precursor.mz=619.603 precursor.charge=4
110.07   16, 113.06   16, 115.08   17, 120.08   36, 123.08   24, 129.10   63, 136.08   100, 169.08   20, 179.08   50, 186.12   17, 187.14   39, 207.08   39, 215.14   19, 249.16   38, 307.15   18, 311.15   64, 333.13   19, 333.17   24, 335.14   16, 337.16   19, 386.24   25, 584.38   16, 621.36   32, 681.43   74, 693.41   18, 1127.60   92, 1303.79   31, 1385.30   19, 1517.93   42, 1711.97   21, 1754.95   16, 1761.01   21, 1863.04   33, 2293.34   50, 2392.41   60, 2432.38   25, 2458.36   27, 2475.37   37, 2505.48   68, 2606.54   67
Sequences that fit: none found

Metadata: Species listed for the study: Homo sapiens and Mus musculus. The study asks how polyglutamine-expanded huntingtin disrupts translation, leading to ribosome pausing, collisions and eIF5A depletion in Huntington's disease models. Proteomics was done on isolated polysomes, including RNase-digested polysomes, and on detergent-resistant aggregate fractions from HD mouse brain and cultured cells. Polysome or detergent-resistant aggregate proteins precipitated with methanol-chloroform, reduced, alkylated and trypsin digested in urea. Peptides were separated by nanoLC on a C18 EASY-Spray column and analysed by data-dependent MS/MS on a Q Exactive Plus or Orbitrap Elite. Conditions of this sample: method: HCD, Orbitrap MS/MS peak list (MaxQuant). The protease here was trypsin. Where isotope peaks gave a fragment's charge, it was converted to its singly charged m/z.